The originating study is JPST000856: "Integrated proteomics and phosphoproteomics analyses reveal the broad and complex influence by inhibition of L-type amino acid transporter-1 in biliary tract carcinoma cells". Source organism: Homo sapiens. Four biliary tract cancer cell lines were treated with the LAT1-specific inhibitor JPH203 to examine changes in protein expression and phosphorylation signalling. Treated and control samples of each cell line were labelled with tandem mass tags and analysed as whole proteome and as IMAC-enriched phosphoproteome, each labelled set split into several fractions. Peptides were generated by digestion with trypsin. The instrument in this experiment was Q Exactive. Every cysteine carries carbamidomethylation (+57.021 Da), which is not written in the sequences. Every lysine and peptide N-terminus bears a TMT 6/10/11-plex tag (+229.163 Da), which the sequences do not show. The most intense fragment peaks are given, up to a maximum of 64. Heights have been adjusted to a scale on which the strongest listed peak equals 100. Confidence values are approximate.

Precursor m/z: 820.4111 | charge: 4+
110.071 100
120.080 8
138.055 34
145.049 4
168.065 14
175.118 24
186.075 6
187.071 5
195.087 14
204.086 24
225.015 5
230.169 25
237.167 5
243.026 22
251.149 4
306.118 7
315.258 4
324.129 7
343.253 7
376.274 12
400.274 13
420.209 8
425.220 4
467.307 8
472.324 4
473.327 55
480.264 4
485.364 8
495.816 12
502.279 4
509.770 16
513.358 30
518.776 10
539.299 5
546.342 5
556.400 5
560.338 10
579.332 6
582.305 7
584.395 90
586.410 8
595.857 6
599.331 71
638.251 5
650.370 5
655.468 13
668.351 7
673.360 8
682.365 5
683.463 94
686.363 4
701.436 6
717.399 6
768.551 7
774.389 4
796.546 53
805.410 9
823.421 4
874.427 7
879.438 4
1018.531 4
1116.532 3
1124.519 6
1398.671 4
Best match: LGIAVIHGEAQDAES[Phospho]DLVDGRHSPPMVR (low, 60%); else LGIAVIHGEAQDAESDLVDGRHS[Phospho]PPMVR (low, 40%)
Too few site-determining ions to place the modification firmly.
Protein match: Phosphoribosyl pyrophosphate synthase-associated protein 2 (PRPSAP2, O60256) | Species: Homo sapiens
Annotated peaks (first sequence): 110.071 imm(H); 175.118 y1; 187.071 int GE; 195.087 int HG; 230.169 cleaved tag; 251.149 int IH; 306.118 int HGE-H2O; 315.258 a1; 324.129 int HGE; 343.253 b1; 400.274 b2; 425.220 int PPMV; 467.307 b7(2+); 485.364 a3; 495.816 b8(2+); 502.279 y4; 509.770 y9-H2O(2+); 513.358 b3; 518.776 y9(2+); 556.400 a4; 560.338 b9(2+); 582.305 y5-NH3; 584.395 b4; 595.857 b10(2+); 599.331 y5; 655.468 a5; 668.351 y6-H2O; 673.360 y12-H2O(2+); 682.365 y12(2+); 683.463 b5; 686.363 y6; 717.399 b12(2+); 768.551 a6; 774.389 y14-H3PO4(2+); 796.546 b6; 805.410 y7-H2O; 823.421 y7; 874.427 y16-H3PO4(2+); 1018.531 y9-H2O; 1124.519 y21-H3PO4(2+)